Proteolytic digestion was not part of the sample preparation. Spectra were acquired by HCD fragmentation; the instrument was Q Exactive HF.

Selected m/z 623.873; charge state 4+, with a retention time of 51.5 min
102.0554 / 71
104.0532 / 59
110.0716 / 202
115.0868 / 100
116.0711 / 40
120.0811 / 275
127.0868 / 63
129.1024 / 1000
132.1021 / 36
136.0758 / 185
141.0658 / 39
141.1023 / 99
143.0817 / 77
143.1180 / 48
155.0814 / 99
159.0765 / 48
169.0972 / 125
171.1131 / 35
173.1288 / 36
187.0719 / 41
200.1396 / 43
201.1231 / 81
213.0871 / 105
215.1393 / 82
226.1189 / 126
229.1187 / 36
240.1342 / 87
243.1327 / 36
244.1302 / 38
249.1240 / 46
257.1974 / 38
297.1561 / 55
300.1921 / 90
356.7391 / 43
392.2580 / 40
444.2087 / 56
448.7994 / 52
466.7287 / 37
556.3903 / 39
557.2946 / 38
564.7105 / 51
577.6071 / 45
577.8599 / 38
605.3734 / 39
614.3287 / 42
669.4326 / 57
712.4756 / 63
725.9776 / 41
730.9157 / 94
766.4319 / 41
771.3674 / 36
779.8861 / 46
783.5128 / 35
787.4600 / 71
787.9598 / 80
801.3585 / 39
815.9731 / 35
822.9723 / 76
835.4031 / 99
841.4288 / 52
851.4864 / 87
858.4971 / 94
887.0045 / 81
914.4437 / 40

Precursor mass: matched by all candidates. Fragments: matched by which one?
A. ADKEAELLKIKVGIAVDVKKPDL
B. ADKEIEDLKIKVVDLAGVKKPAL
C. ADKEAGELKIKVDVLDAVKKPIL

B, which is ADKEIEDLKIKVVDLAGVKKPAL.

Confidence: 99%
Peak assignments: 102.06 Imm-E | 132.10 y1 | 159.08 a2 | 187.07 b2 | 297.16 b3-H2O | 300.19 y3 | 356.74 y7²⁺ | 392.26 y8²⁺ | 444.21 b4 | 448.80 y9²⁺ | 556.39 y5 | 557.29 b5 | 564.71 y16³⁺ | 605.37 y12²⁺ | 669.43 y13²⁺ | 712.48 y7 | 725.98 y14²⁺ | 783.51 y8 | 801.36 b7 | 914.44 b8